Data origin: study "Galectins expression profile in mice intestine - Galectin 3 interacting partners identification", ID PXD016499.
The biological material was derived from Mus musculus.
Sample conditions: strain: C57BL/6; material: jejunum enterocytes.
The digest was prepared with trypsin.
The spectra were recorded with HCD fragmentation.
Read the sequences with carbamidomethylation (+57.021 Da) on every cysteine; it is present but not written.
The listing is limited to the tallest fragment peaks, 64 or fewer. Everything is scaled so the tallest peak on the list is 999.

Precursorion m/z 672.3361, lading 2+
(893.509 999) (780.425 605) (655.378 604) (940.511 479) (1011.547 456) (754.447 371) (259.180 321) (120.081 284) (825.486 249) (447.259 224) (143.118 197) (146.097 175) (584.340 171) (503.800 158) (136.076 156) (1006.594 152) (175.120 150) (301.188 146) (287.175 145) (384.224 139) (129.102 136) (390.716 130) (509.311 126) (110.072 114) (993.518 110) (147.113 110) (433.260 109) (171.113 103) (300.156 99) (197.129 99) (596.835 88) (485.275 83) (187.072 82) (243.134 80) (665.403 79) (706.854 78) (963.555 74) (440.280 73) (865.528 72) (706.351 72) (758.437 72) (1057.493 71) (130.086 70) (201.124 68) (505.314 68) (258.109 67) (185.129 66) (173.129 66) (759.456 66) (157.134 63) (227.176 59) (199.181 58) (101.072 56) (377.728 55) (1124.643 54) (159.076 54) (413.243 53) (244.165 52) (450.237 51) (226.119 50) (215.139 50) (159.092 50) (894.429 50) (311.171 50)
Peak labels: none
Suggested sequence: no confident match